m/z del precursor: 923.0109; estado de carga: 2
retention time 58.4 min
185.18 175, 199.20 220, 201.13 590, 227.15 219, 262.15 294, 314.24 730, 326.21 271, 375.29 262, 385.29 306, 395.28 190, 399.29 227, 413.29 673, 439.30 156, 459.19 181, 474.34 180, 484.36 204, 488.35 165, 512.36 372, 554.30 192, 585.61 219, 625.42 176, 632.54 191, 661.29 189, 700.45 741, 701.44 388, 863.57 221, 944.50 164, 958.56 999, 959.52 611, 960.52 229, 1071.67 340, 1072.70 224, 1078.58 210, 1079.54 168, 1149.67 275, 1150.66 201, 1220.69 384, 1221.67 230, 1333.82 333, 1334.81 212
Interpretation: EAIVVIAATNYPEVIDK [0.99]
Mods: none; Molecular formula: C84H137N19O27; Backbone bonds with an ion: 12 of 16; Protein: Metalloprotease, putative (Tb11.01.6360, Q381W2); Protein positions: 312-328; Species: Trypanosoma brucei; Precursor neutral mass: 1844.007 Da
Peaks accounted for:
185.18 175 (unknown), 199.20 220 (unknown), 201.13 590 (b2), 227.15 219 (unknown), 262.15 294 (y2), 314.24 730 (b3), 326.21 271 (unknown), 375.29 262 (y3), 385.29 306 (a4), 395.28 190 (b4-H2O), 399.29 227 (unknown), 413.29 673 (b4), 439.30 156 (unknown), 459.19 181 (unknown), 474.34 180 (y4), 484.36 204 (a5), 488.35 165 (unknown), 512.36 372 (b5), 554.30 192 (unknown), 585.61 219 (unknown), 625.42 176 (b6), 632.54 191 (unknown), 661.29 189 (unknown), 700.45 741 (y6), 701.44 388 (y6 13C), 863.57 221 (y7), 944.50 164 (unknown), 958.56 999 (unknown), 959.52 611 (unknown), 960.52 229 (unknown), 1071.67 340 (unknown), 1072.70 224 (unknown), 1078.58 210 (y9), 1079.54 168 (y9 13C), 1149.67 275 (y10), 1150.66 201 (y10 13C), 1220.69 384 (y11), 1221.67 230 (y11 13C), 1333.82 333 (y12), 1334.81 212 (y12 13C)

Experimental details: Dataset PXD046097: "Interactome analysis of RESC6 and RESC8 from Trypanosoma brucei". Sample: Trypanosoma brucei. The sample: strain: procyclic form 29-13; material: mitochondrial extract; extract: streptavidin pulldown of biotinylated proteins; genotype: RESC8-TurboID, RESC14 RNAi. Proteins were subjected to digestion with trypsin. MS/MS on Orbitrap Fusion Lumos, fragmentation by HCD. Fragment tolerance: 0.5 m/z.